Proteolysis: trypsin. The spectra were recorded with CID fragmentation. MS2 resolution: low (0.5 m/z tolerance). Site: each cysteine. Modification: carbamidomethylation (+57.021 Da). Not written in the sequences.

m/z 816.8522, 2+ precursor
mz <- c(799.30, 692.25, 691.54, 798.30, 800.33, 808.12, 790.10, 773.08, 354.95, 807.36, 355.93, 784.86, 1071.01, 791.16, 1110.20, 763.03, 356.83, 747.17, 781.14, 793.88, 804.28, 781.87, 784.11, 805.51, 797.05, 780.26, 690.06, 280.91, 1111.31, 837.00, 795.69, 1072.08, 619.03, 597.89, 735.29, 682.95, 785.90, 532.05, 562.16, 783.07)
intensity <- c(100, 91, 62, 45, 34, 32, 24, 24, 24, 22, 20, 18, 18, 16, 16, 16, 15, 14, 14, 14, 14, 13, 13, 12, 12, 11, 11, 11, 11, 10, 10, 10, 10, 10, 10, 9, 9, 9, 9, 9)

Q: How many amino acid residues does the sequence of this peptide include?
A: A total of 15 residues.

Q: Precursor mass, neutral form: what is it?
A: 1631.690 Da [(m/z − 1.00728) × 2].

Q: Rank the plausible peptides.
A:
  YSPDVSM(ox)FASGDANR (0.99)

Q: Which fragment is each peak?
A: 532.05 is y5+, 692.25 is y13++, 735.29 is y14++, 562.16 is b5+, 808.12 is p-H2O++